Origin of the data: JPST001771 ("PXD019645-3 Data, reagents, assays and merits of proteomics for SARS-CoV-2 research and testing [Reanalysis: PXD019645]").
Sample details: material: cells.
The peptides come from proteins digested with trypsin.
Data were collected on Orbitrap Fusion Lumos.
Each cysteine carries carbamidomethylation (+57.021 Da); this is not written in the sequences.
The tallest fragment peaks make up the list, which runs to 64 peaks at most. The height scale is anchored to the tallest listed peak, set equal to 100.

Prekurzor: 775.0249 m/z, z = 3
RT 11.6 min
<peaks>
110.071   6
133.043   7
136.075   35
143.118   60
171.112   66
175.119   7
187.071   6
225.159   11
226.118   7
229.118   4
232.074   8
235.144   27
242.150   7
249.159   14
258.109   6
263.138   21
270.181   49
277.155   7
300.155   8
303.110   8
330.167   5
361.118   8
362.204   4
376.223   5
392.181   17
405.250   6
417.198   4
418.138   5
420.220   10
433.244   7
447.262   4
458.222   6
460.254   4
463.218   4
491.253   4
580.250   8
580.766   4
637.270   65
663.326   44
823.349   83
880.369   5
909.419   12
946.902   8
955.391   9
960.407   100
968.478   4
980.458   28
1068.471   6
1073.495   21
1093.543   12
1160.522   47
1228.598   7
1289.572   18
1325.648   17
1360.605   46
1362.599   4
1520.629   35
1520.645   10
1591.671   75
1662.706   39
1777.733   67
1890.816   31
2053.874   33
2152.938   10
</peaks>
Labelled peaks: y8 960.41; y7 823.35; y14 1591.67; y16 1777.73; b2 171.11; y6 637.27; a2 143.12; b3 270.18; y10 1160.52; y12 1360.61; y15 1662.71; immonium Y 136.08; y18 2053.87; y17 1890.82; int VY-CO 235.14; y9 1073.50; int VY 263.14; y11 1289.57; int YLD 392.18; int YL-CO 249.16; y19 2152.94; y13 1520.65; y4 420.22; int LDA 300.16; y5 580.25; int CAE 361.12; int AC 232.07; int AAC 303.11; int YL 277.16; y1 175.12; b4 433.24; immonium C(cam) 133.04; int DAA 258.11; y19-NH3²⁺ 1068.47; int DA 187.07; immonium H 110.07; a4 405.25; y16-H2O²⁺ 880.37; int ESL 330.17; int DAAC 418.14; int VYL 376.22; int LD 229.12; int VVY 362.20; y10²⁺ 580.77; int YLDA 463.22
Putative peptide: AVVYLDAACAESLHWGCGSTR
Probability correct: 0.99
Elemental formula: C99H151N29O32S2 | Monoisotopic mass: 2322.0521 Da | Error: +0.3 ppm | Bond coverage: 17 of 20 | Measured neutral mass: 2322.053 Da | Order not fixed by the main ion series: A1-V2, G18-T20